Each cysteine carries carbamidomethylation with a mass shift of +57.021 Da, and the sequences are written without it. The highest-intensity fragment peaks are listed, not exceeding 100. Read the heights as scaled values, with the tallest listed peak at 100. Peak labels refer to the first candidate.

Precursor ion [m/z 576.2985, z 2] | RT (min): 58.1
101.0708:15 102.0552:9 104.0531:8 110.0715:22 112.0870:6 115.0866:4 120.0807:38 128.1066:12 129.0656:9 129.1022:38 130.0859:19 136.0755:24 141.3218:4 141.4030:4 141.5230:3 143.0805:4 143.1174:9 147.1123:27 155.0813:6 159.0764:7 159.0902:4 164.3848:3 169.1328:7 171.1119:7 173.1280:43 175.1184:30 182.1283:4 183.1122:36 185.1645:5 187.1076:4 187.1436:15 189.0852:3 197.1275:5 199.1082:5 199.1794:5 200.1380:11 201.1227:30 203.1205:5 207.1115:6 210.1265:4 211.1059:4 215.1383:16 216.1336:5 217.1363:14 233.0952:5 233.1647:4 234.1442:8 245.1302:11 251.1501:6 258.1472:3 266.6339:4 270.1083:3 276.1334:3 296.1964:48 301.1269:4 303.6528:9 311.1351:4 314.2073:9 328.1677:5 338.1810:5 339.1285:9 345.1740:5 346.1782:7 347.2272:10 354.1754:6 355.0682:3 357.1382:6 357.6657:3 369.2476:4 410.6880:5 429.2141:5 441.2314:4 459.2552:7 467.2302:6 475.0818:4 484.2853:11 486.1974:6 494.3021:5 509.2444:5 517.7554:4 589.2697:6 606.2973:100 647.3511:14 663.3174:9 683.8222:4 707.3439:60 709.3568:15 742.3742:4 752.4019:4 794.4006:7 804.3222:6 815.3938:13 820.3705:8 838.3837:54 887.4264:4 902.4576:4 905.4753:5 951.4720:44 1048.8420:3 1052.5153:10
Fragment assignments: 175.1184 y(1), 338.1810 y(2), 509.2444 y(4), 606.2973 y(5), 303.6528 y(5) 2+, 707.3439 y(6), 354.1754 y(6) 2+, 838.3837 y(7), 951.4720 y(8), 1052.5153 y(9), 201.1227 b(2), 314.2073 b(3), 589.2697 y(5)-NH3, 345.1740 y(6)-H2O 2+, 820.3705 y(7)-H2O, 410.6880 y(7)-H2O 2+, 467.2302 y(8)-H2O 2+, 517.7554 y(9)-H2O 2+, 183.1122 b(2)-H2O, 296.1964 b(3)-H2O, 173.1280 a(2), 155.0813 internal-PG, 171.1119 internal-TP-CO, 187.1436 internal-TL-CO, 197.1275 internal-TL-H2O, 199.1082 internal-TP, 215.1383 internal-TL, 217.1363 internal-LM-CO, 233.0952 internal-MT, 245.1302 internal-LM, 328.1677 internal-TLM-H2O, 346.1782 internal-TLM, 104.0531 imm. M, 112.0870 imm. R-NH3, 136.0755 imm. Y
Leading candidate: VTLMTPGNYR
How sure: 0.99
Mods: none
Error: +1.7 ppm
Matched intensity: 57%
Bond coverage: 8 of 9
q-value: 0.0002
Order not fixed by the main ion series: G7-N8

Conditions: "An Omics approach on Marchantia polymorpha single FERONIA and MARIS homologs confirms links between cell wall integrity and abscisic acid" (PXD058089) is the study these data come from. Sample species: Marchantia polymorpha. Experimental condition: run type: fraction series; material: thallus with rhizoids; pooled conditions: Tak-1, Tak-2, Mpfer-1, Mpmri-1; extract: strong cation exchange fractionation; fraction: SCX fraction 8. Proteolysis was carried out with trypsin. Measured on Q Exactive Plus (HCD).